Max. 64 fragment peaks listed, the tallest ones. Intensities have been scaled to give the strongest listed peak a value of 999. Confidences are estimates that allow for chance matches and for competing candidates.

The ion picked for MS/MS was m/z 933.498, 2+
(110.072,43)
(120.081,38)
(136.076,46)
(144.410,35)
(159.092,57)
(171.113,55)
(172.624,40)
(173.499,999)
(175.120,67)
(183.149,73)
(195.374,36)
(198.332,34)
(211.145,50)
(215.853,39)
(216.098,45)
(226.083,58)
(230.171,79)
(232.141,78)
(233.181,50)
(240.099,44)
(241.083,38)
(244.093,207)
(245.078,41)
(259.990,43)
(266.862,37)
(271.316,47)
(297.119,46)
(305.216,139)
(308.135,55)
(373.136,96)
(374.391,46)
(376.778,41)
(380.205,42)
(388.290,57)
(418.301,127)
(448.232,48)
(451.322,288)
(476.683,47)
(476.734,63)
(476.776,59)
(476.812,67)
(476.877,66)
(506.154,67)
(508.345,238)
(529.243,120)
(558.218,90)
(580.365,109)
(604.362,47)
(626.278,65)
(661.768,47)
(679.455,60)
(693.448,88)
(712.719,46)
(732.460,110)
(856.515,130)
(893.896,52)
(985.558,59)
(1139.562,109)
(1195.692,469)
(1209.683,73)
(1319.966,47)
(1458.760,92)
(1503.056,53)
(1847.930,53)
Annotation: 451.322 [y1] | 580.365 [y2] | 693.448 [y3] | 856.515 [y4] | 985.558 [y5] | 1195.692 [y7] | 244.093 [b2] | 373.136 [b3] | 558.218 [b5] | 226.083 [b2-H2O] | 216.098 [a2] | 136.076 [immonium Y] | 305.216 [whole tag]
Top hit: NEEQGIPLEYLEK[+304.2071]
P(correct): 0.99
Calculated mass: 1864.9743 Da
Matched intensity: 31%
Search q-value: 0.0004
From protein: Deoxycytidine kinase (Dck, P43346)
Residues: 195-207
Order taken from the database: N1-E2, Q4-G5, P7-L8

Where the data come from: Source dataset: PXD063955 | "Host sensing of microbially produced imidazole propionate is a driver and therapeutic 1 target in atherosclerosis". The sample was prepared from Mus musculus. The protease here was trypsin. Instrument: Orbitrap Fusion, HCD.